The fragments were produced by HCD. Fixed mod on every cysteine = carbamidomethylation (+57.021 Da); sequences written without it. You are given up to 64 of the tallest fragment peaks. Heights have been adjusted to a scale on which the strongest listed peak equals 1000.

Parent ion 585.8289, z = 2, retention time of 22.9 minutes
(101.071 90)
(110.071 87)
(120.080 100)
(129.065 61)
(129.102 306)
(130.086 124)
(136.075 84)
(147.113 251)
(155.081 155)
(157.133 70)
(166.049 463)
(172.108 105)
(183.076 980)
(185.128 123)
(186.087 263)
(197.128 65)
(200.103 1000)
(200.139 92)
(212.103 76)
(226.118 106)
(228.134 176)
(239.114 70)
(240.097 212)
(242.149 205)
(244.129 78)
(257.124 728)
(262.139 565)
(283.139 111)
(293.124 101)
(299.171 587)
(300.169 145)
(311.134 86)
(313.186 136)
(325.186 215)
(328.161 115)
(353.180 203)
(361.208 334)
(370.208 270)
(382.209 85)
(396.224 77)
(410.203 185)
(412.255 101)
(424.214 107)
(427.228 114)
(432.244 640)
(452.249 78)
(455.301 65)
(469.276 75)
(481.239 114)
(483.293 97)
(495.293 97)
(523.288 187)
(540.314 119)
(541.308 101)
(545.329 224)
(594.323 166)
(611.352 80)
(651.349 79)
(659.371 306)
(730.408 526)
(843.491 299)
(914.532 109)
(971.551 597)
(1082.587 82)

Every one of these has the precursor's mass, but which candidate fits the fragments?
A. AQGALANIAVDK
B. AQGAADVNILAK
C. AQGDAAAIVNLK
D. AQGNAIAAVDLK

AQGALANIAVDK, listed as A. How many b and y ions match? 13 for A, 7 for B, 5 for C and 6 for D.

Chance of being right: 0.99
Marked peaks: b2 = 200.10 | b2-NH3 = 183.08 | b3 = 257.12 | y4 = 432.24 | y10 = 971.55 | int(LAN) = 299.17 | y2 = 262.14 | y7 = 730.41 | y3 = 361.21 | y6 = 659.37 | y1-H2O = 129.10 | y8 = 843.49 | int(QGAL) = 370.21 | int(QG) = 186.09 | y1 = 147.11 | y5 = 545.33 | b3-NH3 = 240.10 | int(GAL) = 242.15 | int(NI) = 228.13 | int(GALA) = 313.19 | y1-NH3 = 130.09 | int(AL) = 185.13 | b4 = 328.16 | y9 = 914.53 | b5-NH3 = 424.21 | a2 = 172.11 | y11-H2O(2+) = 541.31 | int(LANI) = 412.26 | int(NI-CO) = 200.14 | imm Q = 101.07 | b4-NH3 = 311.13 | y11-NH3 = 1082.59 | y2-H2O = 244.13 | b3-H2O = 239.11 | int(AL-CO) = 157.13 | int(GA) = 129.07